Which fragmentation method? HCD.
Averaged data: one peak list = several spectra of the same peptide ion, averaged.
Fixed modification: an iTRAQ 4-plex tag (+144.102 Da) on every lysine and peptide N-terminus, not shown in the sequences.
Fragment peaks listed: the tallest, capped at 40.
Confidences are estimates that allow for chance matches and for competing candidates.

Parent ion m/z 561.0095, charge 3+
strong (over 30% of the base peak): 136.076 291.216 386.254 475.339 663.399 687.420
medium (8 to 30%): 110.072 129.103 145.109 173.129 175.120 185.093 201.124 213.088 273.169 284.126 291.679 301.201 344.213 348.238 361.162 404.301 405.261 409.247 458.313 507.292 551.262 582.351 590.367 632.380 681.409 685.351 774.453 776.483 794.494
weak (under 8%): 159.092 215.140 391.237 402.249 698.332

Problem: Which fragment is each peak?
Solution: {"y1": 291.216, "y2": 404.301, "y3": 475.339, "y4": 590.367, "y5": 687.420, "y5++": 344.213, "y6": 774.453, "b1": 273.169, "b2": 386.254, "b5": 681.409, "b6": 794.494, "y3-NH3": 458.313, "b5-H2O": 663.399, "b6-H2O": 776.483, "internal IS-CO": 173.129, "internal SP": 185.093, "internal IS": 201.124, "internal PD": 213.088, "internal TI": 215.140, "internal PDA": 284.126, "internal LPPT": 409.247, "cleaved tag": 145.109}

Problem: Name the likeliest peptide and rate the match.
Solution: QLPPTIISPDAIK
Posterior probability: 99%

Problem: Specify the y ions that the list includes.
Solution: y1, y2, y3, y4, y5 and y6.

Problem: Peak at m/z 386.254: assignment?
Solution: It is b2 at m/z 386.254: the first 2 residues (QL), charge 1+.

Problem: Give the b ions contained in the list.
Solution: b1, b2, b5 and b6.